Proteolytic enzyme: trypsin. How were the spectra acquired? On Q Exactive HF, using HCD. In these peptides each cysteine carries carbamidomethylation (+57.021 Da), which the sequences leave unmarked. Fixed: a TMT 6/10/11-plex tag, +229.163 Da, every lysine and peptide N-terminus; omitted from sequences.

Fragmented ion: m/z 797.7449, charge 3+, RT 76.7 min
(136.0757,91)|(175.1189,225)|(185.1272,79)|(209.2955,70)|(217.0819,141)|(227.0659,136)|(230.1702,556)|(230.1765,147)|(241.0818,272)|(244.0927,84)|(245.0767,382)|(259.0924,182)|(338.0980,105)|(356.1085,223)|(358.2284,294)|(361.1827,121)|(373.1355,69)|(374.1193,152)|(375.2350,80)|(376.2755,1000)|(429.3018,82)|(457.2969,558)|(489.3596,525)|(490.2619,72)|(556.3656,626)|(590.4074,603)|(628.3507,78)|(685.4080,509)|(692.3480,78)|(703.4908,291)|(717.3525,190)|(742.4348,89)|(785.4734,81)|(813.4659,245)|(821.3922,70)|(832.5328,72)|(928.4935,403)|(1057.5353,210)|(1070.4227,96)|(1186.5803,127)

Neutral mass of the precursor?
It is 2390.213 Da, since (m/z − 1.00728) × 3 gives that value.

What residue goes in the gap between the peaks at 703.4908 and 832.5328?
The gap amounts to 129.0420; the matching residue is glutamate (E) at residue mass 129.0426.

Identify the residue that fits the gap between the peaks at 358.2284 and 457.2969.
Difference 99.0685, in line with valine (V) (residue mass 99.0684).

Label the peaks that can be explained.
y1 +K: 376.2755
y2 +L: 489.3596
y3 +T: 590.4074
y4 +L: 703.4908
y5 +E: 832.5328
b1 +Q: 358.2284
b2 +V: 457.2969
b3 +V: 556.3656
b4 +E: 685.4080
b5 +Q: 813.4659
b6 +D: 928.4935
b7 +E: 1057.5353
b8 +E: 1186.5803
a2: 429.3018
a5: 785.4734
int(DE-CO): 217.0819
int(DE-H2O): 227.0659
int(EE-H2O): 241.0818
int(QD): 244.0927
int(DE): 245.0767
int(EE): 259.0924
int(DEE-H2O): 356.1085
int(EQD): 373.1355
int(DEE): 374.1193
tag ion: 230.1702

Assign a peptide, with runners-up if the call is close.
QVVEQDEEEDEELTLK
P(correct): 0.99

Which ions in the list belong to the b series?
b1, b2, b3, b4, b5, b6, b7 and b8.